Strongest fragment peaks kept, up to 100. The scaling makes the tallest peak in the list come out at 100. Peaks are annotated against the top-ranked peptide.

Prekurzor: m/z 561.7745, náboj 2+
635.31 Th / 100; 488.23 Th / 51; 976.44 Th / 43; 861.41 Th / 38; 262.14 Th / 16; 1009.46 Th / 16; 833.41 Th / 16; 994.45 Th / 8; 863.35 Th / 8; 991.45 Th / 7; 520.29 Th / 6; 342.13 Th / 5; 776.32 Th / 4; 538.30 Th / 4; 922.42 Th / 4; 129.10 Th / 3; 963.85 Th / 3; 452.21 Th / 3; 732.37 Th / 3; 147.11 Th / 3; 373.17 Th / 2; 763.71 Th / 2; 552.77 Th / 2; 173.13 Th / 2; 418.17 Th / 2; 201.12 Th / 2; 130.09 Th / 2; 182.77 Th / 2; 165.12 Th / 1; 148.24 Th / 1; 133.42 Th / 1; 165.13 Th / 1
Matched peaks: 147.11: y1 +K, 262.14: y2 +D, 488.23: y4 +PE, 922.42: y7 +YRD, 1009.46: y8 +S, 201.12: b2 +LS, 520.29: b4 +YR, 635.31: b5 +D, 732.37: b6 +P, 861.41: b7 +E, 976.44: b8 +D, 129.10: y1-H2O, 130.09: y1-NH3, 373.17: y3-H2O, 991.45: y8-H2O, 173.13: a2, 833.41: a7, 552.77: prec-H2O^2, 342.13: internal DPE
Candidates, best first:
* LSYRDPEDK: very high, 99%
PTMs: none
Molecular formula: C48H75N13O18
Bond coverage: 7 of 8
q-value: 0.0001
Protein match: Threonine--tRNA ligase (thrS, P67584)
Position in protein: 422-430
Taxon: Staphylococcus aureus
Measured neutral mass: 1121.534 Da

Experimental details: Biological source: Staphylococcus aureus. Sample details: extract: insoluble protein fraction, trypsin digest. enzyme=trypsin. Acquired on Q Exactive.